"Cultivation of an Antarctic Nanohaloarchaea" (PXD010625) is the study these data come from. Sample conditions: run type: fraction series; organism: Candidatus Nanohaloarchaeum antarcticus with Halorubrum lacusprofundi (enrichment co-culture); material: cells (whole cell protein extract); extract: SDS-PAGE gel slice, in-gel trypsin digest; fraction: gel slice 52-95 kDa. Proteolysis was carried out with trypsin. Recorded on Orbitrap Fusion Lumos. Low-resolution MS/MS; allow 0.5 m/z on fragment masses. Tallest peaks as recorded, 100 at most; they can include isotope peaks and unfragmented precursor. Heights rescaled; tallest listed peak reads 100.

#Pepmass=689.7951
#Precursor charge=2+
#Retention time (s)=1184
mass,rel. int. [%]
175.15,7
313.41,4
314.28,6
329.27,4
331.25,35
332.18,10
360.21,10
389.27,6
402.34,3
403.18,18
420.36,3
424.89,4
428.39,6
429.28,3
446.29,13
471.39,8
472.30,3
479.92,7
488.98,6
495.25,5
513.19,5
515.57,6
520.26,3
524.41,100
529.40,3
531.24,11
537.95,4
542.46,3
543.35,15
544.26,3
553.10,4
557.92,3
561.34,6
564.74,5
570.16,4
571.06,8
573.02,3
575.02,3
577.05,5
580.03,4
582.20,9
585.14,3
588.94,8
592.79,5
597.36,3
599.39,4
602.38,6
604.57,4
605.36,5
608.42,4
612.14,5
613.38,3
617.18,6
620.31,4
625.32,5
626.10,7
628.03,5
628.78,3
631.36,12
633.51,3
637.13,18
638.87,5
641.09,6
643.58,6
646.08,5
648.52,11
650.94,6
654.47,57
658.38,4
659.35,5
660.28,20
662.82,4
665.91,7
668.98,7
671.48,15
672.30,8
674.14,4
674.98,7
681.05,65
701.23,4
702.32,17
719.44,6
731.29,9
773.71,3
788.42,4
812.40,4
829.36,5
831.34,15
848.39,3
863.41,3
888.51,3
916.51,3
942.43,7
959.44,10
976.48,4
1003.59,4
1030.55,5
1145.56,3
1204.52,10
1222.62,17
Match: (ac)-SSDAQEASDDRR 99%
PTMs: acetylation on the N-terminus | Elemental formula: C51H83N19O26 | Calculated monoisotopic mass: 1377.5757 Da | Explained intensity: 49% | Bond coverage: 10 of 11 | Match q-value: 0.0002 | Neutral mass: 1377.576 Da | Order not shown by the fragments: S1-S2
What each peak is: 524.41 -> y9 2+, 681.05 -> precursor-H2O 2+, 331.25 -> y2, 660.28 -> b6, 403.18 -> b4, 702.32 -> y6-NH3, 831.34 -> y7-NH3, 543.35 -> y4-H2O, 446.29 -> y3, 631.36 -> y5-NH3, 531.24 -> b5, 648.52 -> y5, 332.18 -> b3, 1204.52 -> b11, 360.21 -> y6 2+, 959.44 -> y8-NH3, 582.20 -> y10 2+, 731.29 -> b7, 175.15 -> y1, 561.34 -> y4, 719.44 -> y6, 513.19 -> b5-H2O, 976.48 -> y8, 848.39 -> y7, 1145.56 -> y10-NH3